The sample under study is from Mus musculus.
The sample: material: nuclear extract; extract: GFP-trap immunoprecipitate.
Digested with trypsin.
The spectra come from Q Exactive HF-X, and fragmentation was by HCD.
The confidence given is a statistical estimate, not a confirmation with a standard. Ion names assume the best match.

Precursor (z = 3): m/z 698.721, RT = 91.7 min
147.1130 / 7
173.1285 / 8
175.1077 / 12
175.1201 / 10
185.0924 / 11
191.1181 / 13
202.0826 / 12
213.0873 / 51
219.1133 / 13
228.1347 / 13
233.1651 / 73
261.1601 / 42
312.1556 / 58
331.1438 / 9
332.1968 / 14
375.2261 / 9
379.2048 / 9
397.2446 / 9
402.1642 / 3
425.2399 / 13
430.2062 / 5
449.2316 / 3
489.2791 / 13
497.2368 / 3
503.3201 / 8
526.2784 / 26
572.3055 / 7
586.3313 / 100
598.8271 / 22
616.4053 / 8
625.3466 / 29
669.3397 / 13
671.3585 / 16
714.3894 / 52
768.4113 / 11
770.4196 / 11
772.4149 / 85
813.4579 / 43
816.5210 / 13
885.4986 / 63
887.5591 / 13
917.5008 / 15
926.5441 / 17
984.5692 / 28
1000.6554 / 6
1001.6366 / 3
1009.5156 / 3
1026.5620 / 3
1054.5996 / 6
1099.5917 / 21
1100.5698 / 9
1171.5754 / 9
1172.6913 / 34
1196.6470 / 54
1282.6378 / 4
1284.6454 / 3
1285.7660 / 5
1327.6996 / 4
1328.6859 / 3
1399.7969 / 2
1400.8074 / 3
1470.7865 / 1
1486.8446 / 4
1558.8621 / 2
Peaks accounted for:
147.1130 y1
375.2261 y3
503.3201 y4
616.4053 y5
816.5210 y7
887.5591 y8
1000.6554 y9
1172.6913 y11
1285.7660 y12
1486.8446 y14
917.5008 y17^2
261.1601 b2
332.1968 b3
233.1651 a2
Shortlist:
  FLAFESNIGDLASILKVEK (0.99)
PTMs: none
Chemical formula: C97H156N22O29
Calculated monoisotopic mass: 2093.1409 Da
Intensity explained: 21%
Cleavages seen: 12 of 18
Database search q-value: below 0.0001
Neutral mass: 2093.141 Da